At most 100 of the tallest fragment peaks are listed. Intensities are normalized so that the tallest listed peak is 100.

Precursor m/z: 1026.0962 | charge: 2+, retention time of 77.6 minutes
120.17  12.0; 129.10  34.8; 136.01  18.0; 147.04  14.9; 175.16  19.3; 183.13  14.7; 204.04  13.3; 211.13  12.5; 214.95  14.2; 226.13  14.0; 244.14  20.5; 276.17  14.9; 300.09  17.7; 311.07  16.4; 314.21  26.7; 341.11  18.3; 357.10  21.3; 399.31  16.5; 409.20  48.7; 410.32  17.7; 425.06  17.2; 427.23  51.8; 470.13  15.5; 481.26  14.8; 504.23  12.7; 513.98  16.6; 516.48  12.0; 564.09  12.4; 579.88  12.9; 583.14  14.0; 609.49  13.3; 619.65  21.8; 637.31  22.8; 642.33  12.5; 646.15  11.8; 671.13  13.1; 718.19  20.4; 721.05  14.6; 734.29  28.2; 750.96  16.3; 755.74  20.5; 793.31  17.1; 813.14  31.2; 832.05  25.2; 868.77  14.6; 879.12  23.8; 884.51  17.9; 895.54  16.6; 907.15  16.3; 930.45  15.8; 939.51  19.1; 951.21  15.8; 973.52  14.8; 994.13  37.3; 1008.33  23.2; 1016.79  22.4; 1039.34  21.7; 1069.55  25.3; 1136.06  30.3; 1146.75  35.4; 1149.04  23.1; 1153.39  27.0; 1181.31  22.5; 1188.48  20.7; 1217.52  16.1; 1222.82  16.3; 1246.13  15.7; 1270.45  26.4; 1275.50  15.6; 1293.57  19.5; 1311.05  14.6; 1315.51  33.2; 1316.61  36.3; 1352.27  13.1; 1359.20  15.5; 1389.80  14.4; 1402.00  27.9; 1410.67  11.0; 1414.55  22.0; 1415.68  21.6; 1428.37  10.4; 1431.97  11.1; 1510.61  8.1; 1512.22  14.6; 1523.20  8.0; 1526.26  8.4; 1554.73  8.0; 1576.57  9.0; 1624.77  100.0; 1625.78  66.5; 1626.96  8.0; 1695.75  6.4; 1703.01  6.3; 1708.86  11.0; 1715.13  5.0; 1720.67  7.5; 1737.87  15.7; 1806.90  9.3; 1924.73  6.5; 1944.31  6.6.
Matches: {"KGKLPIVNDSDELVAIIAR": "strong"}
Modifications: none
Chemical formula: C91H159N25O28
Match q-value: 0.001
Precursor neutral mass: 2050.178 Da
Order taken from the database: K1-K3, P5-I6, N8-D11, E12-L13, V14-A18
Annotation: y1 = 175.16; b3 = 314.21; y3-H2O = 341.11; a4 = 399.31; b4-H2O = 409.20; b4-H2O isotope = 410.32; b4 = 427.23; b6 = 637.31; y6 = 642.33; y15^2+ = 813.14; y8 = 884.51; parent-H2O^2+ = 1016.79; y10-NH3 = 1069.55; y12 = 1315.51; y13 = 1414.55; y13 isotope = 1415.68; y14-NH3 = 1510.61; y15 = 1624.77; y15 isotope = 1625.78; y16-NH3 = 1720.67; y16 = 1737.87

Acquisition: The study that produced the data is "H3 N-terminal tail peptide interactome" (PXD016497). The sample under study is from Xenopus laevis. The sample: material: egg extract; extract: biotinylated H3.3 N-terminal tail peptide pull-down, streptavidin beads. Protease: trypsin. Peptides were fragmented with HCD and the spectra were recorded on Orbitrap Fusion. Low-resolution MS/MS; allow 0.5 m/z on fragment masses.